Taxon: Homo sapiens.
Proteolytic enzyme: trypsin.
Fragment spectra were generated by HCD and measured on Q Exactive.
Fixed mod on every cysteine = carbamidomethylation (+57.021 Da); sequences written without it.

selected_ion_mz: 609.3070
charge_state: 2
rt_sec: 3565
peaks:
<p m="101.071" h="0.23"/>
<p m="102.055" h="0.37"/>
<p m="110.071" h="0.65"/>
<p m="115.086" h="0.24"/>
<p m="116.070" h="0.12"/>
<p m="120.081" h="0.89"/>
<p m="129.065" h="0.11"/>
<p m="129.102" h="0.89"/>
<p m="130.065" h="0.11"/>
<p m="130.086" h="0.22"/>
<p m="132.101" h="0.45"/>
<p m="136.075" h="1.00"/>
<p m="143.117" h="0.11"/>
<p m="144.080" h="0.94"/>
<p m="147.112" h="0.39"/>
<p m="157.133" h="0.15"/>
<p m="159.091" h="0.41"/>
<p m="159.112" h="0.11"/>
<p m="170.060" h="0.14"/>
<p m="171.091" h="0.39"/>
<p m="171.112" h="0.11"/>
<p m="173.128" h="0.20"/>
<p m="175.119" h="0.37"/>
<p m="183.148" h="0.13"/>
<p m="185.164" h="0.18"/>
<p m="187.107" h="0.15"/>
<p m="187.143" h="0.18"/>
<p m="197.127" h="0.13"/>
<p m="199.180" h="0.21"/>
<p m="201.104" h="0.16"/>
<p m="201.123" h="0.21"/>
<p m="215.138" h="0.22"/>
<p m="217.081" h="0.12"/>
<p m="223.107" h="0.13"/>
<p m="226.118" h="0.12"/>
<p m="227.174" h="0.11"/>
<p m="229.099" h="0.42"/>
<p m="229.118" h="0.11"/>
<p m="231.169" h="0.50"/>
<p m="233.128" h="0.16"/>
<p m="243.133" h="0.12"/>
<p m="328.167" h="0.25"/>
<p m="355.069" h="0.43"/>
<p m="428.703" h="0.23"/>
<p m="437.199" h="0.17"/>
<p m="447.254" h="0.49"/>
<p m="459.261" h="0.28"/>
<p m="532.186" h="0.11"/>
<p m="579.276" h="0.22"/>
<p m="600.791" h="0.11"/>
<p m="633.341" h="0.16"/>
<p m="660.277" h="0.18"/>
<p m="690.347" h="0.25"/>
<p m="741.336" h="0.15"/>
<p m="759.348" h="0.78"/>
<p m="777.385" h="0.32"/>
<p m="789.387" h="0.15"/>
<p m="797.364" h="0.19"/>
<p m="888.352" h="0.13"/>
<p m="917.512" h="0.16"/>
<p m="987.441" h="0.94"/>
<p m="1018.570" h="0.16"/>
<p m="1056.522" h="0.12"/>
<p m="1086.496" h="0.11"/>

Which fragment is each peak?
132.101 → y1 +L
231.169 → y2 +V
459.261 → y4 +PM
660.277 → b6
759.348 → b7 +V
428.703 → b8++ +P
987.441 → b9 +M
1086.496 → b10 +V
741.336 → b7-H2O
600.791 → precursor-NH3++
328.167 → int. VPM

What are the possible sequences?
1) VKDSDDVPMVL - 0.99

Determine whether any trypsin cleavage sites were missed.
1 missed, following K2.

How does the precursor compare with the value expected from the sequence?
Taking 609.3077 as the calculated m/z, the error equals -1.2 ppm.